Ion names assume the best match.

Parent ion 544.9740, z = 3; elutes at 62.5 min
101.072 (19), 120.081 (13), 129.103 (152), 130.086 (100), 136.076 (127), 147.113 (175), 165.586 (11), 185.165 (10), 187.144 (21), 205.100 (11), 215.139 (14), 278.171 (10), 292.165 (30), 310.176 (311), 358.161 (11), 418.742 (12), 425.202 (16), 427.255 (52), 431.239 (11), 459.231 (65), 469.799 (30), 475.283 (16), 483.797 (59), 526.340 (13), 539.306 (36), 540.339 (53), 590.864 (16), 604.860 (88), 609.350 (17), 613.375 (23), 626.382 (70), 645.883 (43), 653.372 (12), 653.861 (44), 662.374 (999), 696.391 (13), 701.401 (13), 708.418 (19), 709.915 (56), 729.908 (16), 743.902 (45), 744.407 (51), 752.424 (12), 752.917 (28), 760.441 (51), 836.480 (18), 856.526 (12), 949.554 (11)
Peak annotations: {"147.113": "y1", "310.176": "y2", "425.202": "y3", "278.171": "b4++", "427.255": "b7++", "483.797": "b8++", "540.339": "b9++", "604.860": "b10++", "662.374": "b11++", "743.902": "b12++", "129.103": "y1-H2O", "130.086": "y1-NH3", "292.165": "y2-H2O", "729.908": "y12-H2O++", "609.350": "b5-NH3", "708.418": "b6-NH3", "836.480": "b7-NH3", "418.742": "b7-NH3++", "949.554": "b8-NH3", "475.283": "b8-NH3++", "653.372": "b11-H2O++", "653.861": "b11-NH3++", "358.161": "LED internal", "101.072": "immonium Q", "136.076": "immonium Y", "744.407": "b12++ isotope"}
Best candidate: RLREAVQLLEDYK, 99%
Modified residues: none; Monoisotopic mass: 1631.8995 Da; Mass error: +0.4 ppm; Share of listed intensity explained: 81%; Cleavages seen: 7 of 12; Protein's organism: Mus musculus; Observed mass: 1631.900 Da

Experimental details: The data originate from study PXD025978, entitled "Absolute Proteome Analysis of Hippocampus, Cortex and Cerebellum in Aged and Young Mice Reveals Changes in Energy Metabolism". Source organism: Mus musculus. The sample: strain: C57BL/10J; extract: SDS lysate, MED FASP LysC and trypsin digest. Enzyme: trypsin. For these measurements the instrument was Q Exactive HF and fragmentation was done by HCD.